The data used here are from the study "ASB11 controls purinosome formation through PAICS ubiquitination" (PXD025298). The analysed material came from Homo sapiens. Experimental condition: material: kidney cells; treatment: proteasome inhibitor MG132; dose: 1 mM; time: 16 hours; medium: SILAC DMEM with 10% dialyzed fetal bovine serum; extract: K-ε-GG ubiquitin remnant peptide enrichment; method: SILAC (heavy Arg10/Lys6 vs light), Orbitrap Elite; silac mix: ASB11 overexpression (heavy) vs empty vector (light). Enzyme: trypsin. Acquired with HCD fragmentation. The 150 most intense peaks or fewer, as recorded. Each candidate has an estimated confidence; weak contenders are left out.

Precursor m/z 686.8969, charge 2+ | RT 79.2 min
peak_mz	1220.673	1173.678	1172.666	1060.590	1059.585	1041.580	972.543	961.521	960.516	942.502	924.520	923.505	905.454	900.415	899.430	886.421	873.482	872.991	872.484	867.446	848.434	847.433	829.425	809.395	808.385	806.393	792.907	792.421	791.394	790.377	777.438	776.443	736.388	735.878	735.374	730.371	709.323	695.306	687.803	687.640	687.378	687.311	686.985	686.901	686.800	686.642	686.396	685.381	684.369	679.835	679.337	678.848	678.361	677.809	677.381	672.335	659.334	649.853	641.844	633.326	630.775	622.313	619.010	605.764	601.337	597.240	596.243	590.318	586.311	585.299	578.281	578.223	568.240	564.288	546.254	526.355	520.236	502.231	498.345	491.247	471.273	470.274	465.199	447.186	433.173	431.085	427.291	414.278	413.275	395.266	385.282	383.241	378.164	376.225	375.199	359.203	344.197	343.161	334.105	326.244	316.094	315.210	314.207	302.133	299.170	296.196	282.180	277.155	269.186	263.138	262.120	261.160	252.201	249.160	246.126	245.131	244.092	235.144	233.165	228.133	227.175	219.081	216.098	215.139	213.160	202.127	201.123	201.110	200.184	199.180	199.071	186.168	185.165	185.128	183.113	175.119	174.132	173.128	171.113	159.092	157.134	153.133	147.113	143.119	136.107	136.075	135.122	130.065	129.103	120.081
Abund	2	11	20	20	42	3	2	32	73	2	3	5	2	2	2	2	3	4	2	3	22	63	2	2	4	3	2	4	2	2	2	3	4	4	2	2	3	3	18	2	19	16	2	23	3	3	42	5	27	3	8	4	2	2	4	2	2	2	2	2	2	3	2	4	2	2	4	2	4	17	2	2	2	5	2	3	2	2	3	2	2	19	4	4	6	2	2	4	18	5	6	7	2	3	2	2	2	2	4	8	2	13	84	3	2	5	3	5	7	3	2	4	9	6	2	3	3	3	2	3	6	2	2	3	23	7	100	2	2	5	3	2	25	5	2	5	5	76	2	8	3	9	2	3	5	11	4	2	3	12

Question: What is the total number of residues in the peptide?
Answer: A total of 12 residues.

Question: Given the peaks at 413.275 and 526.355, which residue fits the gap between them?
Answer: The observed gap, 113.080, agrees with the residue mass of leucine or isoleucine (L/I), 113.084.

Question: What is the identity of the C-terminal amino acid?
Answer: Residue: lysine (K).

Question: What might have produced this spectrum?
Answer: SLLVLYVDSMVK[+6.0201]
Confidence: very strong

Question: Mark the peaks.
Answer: 153.133 = y1+; 252.201 = y2+; 383.241 = y3+; 470.274 = y4+; 585.299 = y5+; 684.369 = y6+; 847.433 = y7+; 960.516 = y8+; 1059.585 = y9+; 1172.666 = y10+; 201.123 = b2+; 314.207 = b3+; 413.275 = b4+; 526.355 = b5+; 135.122 = y1-H2O+; 136.107 = y1-NH3+; 829.425 = y7-H2O+; 942.502 = y8-H2O+; 1041.580 = y9-H2O+; 183.113 = b2-H2O+; 296.196 = b3-H2O+; 395.266 = b4-H2O+; 972.543 = b9-H2O+; 173.128 = a2+; 385.282 = a4+; 686.901 = p++; 185.165 = internal-LV-CO; 199.180 = internal-LL-CO; 213.160 = internal-LV; 219.081 = internal-SM; 227.175 = internal-LL; 235.144 = internal-YV-CO; 249.160 = internal-LY-CO; 263.138 = internal-YV; 277.155 = internal-LY; 302.133 = internal-VDS; 316.094 = internal-DSM-H2O; 326.244 = internal-LLV; 334.105 = internal-DSM; 376.225 = internal-VLY; 378.164 = internal-YVD; 433.173 = internal-VDSM; 465.199 = internal-YVDS; 491.247 = internal-LYVD; 136.075 = imm. Y; 174.132 = a2+ M+1; 186.168 = internal-LV-CO M+1; 200.184 = internal-LL-CO M+1; 202.127 = b2+ M+1; 315.210 = b3+ M+1; 414.278 = b4+ M+1; 471.273 = y4+ M+1; 586.311 = y5+ M+1; 685.381 = y6+ M+1; 848.434 = y7+ M+1; 961.521 = y8+ M+1; 1060.590 = y9+ M+1; 1173.678 = y10+ M+1

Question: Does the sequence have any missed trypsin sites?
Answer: Missed sites: 0.

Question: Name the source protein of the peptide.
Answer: Ran-binding protein 6 (RANBP6, O60518), residues 484 to 495.